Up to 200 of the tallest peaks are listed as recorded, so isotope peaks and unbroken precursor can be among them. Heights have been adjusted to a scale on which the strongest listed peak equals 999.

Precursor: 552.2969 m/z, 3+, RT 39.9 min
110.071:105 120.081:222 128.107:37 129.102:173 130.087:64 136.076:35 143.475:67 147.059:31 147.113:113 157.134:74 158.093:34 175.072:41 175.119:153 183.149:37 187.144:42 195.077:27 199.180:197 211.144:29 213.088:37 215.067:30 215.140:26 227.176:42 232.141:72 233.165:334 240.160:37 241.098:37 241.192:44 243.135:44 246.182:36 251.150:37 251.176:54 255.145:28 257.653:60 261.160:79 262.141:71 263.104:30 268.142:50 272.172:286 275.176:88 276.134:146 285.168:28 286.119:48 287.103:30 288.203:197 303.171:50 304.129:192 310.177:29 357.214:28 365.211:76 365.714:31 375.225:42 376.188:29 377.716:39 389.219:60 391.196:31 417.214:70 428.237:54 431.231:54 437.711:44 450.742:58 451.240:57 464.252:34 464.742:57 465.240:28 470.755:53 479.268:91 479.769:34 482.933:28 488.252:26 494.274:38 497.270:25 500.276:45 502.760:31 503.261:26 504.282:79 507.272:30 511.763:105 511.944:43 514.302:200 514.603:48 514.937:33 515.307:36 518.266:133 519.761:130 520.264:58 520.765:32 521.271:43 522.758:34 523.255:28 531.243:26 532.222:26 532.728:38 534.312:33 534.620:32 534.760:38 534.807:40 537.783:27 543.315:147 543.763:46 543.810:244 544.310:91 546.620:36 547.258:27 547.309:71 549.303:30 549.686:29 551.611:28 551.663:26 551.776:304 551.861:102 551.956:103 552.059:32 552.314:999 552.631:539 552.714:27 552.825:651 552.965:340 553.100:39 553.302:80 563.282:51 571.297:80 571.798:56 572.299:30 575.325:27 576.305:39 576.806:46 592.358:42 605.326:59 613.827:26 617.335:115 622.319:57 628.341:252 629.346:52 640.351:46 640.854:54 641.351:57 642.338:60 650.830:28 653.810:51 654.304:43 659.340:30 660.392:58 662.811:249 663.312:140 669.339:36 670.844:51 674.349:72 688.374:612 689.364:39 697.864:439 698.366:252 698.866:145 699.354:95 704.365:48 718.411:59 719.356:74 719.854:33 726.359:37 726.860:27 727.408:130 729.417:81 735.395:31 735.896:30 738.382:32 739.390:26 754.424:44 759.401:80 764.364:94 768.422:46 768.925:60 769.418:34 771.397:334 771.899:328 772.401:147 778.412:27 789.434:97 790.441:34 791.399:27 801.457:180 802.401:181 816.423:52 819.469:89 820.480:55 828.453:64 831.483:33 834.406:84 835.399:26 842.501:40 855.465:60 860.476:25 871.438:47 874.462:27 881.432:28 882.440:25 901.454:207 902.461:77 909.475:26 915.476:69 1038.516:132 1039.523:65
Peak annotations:
m/z 175.119: y1 +R
m/z 288.203: y2 +I
m/z 514.302: y4 +PE
m/z 257.653: y4^2+
m/z 628.341: y5 +N
m/z 727.408: y6 +V
m/z 901.454: y7 +C(+71.04)
m/z 1038.516: y8 +H
m/z 519.761: y8^2+
m/z 576.305: y9^2+ +I
m/z 640.351: y10^2+ +K
m/z 697.864: y11^2+ +D
m/z 771.397: y12^2+ +F
m/z 514.603: y12^3+
m/z 261.160: b2 +LF
m/z 376.188: b3 +D
m/z 504.282: b4 +K
m/z 754.424: b6 +IH
m/z 377.716: b6^2+
m/z 464.742: b7^2+ +C(+71.04)
m/z 571.297: b9^2+ +VN
m/z 158.093: y1-NH3
m/z 497.270: y4-NH3
m/z 233.165: a2
m/z 546.620: p-NH3^3+
m/z 357.214: internal-DKI
m/z 391.196: internal-FDK
m/z 494.274: internal-DKIH
m/z 110.071: imm(H)
m/z 120.081: imm(F)
m/z 465.240: b7^2+ 13C
m/z 514.937: y12^3+ 13C
m/z 515.307: y4 13C
m/z 520.264: y8^2+ 13C
m/z 520.765: y8^2+ 13C2
m/z 571.798: b9^2+ 13C
m/z 572.299: b9^2+ 13C2
m/z 576.806: y9^2+ 13C
m/z 629.346: y5 13C
m/z 640.854: y10^2+ 13C
m/z 641.351: y10^2+ 13C2
m/z 698.366: y11^2+ 13C
m/z 698.866: y11^2+ 13C2
m/z 771.899: y12^2+ 13C
m/z 772.401: y12^2+ 13C2
m/z 902.461: y7 13C
m/z 1039.523: y8 13C
Ranked matches:
1. LFDKIHC(+71.04)VNPEIR 90%
Chemical formula: C74H119N21O20S | Theoretical neutral mass: 1653.8661 Da | Matched intensity: 30% | Bonds covered: 11 of 12 | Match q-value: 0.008 | Protein: Chromosome condensation protein dpy-27 (dpy-27, P48996) | Neutral mass: 1653.869 Da

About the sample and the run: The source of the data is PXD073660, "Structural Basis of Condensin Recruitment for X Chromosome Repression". Sample source (organism): Caenorhabditis elegans. The sample: treatment: BS3 cross-linking; dose: 0.5 mM BS3; extract: in-gel trypsin digest of cross-linked bands. Digestion was done with trypsin. Recorded on Orbitrap Ascend.